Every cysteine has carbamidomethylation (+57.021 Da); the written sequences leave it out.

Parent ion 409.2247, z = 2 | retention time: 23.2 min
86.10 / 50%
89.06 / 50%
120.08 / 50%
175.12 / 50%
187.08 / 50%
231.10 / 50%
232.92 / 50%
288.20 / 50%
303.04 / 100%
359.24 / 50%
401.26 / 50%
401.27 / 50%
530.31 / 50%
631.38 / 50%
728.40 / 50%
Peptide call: ADTEILR, 90% or GETIEIR, 5%
More than one sequence is compatible with the scan.
PTMs: none | Molecular formula: C34H60N10O13 | Calculated mass: 816.4341 Da | Precursor mass error: +0.9 ppm | Matched intensity: 56% | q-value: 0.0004 | Neutral mass: 816.435 Da | Residues whose order the peaks leave open: A1-D2
Peaks accounted for (best match):
m/z 86.10: imm. L/I
m/z 175.12: y1+
m/z 187.08: b2+
m/z 231.10: int. TE
m/z 288.20: y2+
m/z 401.27: y3+
m/z 530.31: y4+
m/z 631.38: y5+
m/z 728.40: y6-H2O+

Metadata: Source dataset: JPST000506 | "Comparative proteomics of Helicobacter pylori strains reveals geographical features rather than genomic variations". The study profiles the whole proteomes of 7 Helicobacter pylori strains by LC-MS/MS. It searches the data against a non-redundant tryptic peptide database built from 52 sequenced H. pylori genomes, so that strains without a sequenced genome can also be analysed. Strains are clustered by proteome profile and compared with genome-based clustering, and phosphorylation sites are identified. Conditions of this sample: organism: Helicobacter pylori. Digestion: trypsin.